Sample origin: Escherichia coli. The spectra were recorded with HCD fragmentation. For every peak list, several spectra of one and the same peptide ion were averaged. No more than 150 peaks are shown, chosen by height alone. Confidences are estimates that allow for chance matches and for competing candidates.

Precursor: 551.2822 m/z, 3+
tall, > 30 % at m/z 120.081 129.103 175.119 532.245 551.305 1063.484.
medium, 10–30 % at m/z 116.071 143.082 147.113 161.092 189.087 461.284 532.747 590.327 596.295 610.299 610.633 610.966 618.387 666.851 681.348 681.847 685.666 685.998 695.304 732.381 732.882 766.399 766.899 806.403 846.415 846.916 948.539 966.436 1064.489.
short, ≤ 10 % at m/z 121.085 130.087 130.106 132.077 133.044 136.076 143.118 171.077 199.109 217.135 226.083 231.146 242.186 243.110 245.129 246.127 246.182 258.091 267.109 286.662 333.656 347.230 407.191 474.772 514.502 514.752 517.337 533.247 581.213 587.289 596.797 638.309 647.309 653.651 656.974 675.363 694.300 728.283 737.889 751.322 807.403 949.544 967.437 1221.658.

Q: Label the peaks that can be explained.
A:
mz,ion
129.103,y(1)-H2O+
732.381,y(13)++
732.882,y(13)++ isotope
161.092,a(2)+
147.113,y(1)+
666.851,y(12)-NH3++
189.087,b(2)+
948.539,y(9)+
618.387,y(6)+
130.087,y(1)-NH3+
675.363,y(12)++
347.230,y(3)+
474.772,y(9)++
517.337,y(5)+
949.544,y(9)+ isotope
171.077,b(2)-H2O+
1221.658,y(11)+
133.044,immonium C(cam)
246.182,y(2)+
130.106,y(1)-H2O+ isotope

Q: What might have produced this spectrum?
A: STNQC[Carbamidomethyl]LSDKTGITVK
Est. probability: 0.99